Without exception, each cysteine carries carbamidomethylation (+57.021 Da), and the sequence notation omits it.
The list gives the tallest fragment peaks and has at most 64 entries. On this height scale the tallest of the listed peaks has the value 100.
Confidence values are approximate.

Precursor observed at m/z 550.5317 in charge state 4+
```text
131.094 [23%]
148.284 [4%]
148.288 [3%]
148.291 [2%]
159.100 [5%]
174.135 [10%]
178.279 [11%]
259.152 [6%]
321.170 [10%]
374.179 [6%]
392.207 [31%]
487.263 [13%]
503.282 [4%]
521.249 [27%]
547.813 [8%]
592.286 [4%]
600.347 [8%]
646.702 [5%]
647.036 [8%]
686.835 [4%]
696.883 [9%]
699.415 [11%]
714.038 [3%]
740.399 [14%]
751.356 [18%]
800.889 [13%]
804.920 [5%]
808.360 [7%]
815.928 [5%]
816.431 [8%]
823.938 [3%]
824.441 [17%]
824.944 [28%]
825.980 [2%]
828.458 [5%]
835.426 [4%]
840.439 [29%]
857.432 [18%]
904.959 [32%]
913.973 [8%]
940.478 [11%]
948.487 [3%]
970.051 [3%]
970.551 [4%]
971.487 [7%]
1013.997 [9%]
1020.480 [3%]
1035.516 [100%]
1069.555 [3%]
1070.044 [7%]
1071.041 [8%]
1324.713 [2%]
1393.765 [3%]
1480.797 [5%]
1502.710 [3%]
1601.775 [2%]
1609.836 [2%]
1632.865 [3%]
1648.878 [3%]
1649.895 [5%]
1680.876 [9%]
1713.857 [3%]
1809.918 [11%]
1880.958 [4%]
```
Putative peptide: RM[Oxidation]AEAESQVSHLEVILDQK - very high
Modified residues: oxidation on M2
Theoretical neutral mass: 2198.1001 Da
Explained intensity: 74%
Bonds covered: 14 of 18
Protein match: ERC protein 2 (Erc2, Q6PH08)
Position in protein: 331-349
Species: Mus musculus
Observed mass: 2198.098 Da
Residues the ladder does not order: Q8-L12
What each peak is:
- 131.094: z1
- 174.135: c1
- 259.152: z2
- 321.170: c2
- 374.179: z3
- 392.207: c3
- 487.263: z4
- 503.282: y4
- 521.249: c4
- 592.286: c5
- 600.347: z5
- 686.835: c12^2
- 696.883: z12^2
- 699.415: z6
- 740.399: z13^2
- 751.356: c13^2
- 800.889: c14^2
- 804.920: z14^2
- 808.360: c7
- 828.458: z7
- 840.439: z15^2
- 857.432: c15^2
- 904.959: z16^2
- 913.973: c16^2
- 940.478: z17^2
- 971.487: c17^2
- 1013.997: z18^2
- 1035.516: c18^2
- 1393.765: z12+H
- 1480.797: z13+H
- 1609.836: z14+H
- 1680.876: z15+H
- 1713.857: c15
- 1809.918: z16+H
- 1880.958: z17+H

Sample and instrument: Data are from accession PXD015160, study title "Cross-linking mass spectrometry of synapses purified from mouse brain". The sample comes from Mus musculus. The sample: material: hippocampal synaptosomes; treatment: DSSO cross-linking. Protein cleavage by trypsin. Mass spectrometer: LTQ Orbitrap. Fragmentation method: ETD.